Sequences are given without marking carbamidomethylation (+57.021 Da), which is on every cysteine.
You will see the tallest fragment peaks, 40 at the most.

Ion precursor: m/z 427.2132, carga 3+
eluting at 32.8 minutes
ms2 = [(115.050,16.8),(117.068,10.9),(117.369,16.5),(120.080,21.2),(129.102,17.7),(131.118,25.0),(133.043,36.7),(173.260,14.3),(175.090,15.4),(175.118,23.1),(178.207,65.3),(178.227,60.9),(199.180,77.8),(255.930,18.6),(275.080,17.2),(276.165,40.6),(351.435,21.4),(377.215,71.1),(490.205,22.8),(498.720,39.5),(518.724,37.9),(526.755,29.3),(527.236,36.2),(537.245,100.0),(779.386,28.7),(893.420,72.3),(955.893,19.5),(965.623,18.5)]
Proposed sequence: ILCNK(+114.04)CTTR
Confidence in the match: confident
Formula: C50H90N18O17S2; Calculated mass: 1278.6173 Da; Error: +0.4 ppm; Explained intensity: 56%; Bond coverage: 7 of 8; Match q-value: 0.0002; Protein match: Four and a half LIM domains protein 1 (FHL1, Q13642); Location: 87-95; Species: Homo sapiens
Peak identities: 537.245 -> y4, 199.180 -> a2, 893.420 -> y6, 377.215 -> y3, 276.165 -> y2, 518.724 -> y7-NH3^2, 133.043 -> C(cam) immonium, 527.236 -> y7^2, 779.386 -> y5, 175.118 -> y1, 275.080 -> int CN

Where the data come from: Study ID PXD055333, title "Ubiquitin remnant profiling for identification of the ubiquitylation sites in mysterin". This one is from Homo sapiens. Experimental condition: strain: HEK293T; material: cells; extract: K-ε-GG ubiquitin remnant peptide enrichment. Digestion enzyme: trypsin. Mass spectrometer Orbitrap Fusion Lumos, fragmentation HCD.